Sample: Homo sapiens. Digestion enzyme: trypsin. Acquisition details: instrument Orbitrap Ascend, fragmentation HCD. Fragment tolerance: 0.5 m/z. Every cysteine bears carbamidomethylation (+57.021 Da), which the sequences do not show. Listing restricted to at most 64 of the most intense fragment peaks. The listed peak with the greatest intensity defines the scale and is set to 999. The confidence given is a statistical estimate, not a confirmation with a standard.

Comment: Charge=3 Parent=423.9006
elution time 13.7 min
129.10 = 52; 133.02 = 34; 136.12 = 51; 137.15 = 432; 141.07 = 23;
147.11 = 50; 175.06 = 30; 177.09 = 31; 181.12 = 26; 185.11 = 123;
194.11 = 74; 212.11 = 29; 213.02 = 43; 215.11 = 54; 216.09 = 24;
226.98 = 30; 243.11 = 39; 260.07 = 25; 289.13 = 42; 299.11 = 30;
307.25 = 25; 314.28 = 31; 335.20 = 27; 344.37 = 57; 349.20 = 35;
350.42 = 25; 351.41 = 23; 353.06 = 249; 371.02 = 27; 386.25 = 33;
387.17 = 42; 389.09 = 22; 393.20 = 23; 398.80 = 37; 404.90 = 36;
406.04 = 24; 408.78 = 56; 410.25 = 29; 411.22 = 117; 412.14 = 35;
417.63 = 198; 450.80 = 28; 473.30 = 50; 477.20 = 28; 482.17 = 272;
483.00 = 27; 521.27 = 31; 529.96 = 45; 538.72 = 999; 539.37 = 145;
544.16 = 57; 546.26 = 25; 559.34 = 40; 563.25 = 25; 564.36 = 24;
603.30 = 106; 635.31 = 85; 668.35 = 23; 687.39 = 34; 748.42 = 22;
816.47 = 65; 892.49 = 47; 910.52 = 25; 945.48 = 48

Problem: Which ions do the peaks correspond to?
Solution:
ion	m/z
y1 +R(+10.01)	185.11
y2 +E	314.28
y3 +P	411.22
y5(2+) +QR(+10.01)	353.06
y6(2+) +E	417.63
y7(2+) +E	482.17
y8(2+) +L	538.72
b2 +GK(+8.01)	194.11
b3 +L	307.25
y3-H2O	393.20
y4-H2O	559.34
y3 M+1	412.14

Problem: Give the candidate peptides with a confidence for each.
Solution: {"GK(+8.01)LEEQR(+10.01)PER(+10.01)": 0.99}

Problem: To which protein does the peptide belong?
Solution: Translationally-controlled tumor protein (TPT1, P13693), residues 101 to 110.

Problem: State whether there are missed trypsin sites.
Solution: The peptide contains none.

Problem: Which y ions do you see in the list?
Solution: y1, y2, y3, y5, y6, y7 and y8.

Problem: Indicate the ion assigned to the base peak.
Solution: mz=538.72; ion=y8(2+); description=the last 8 residues (LEEQRPER), charge 2+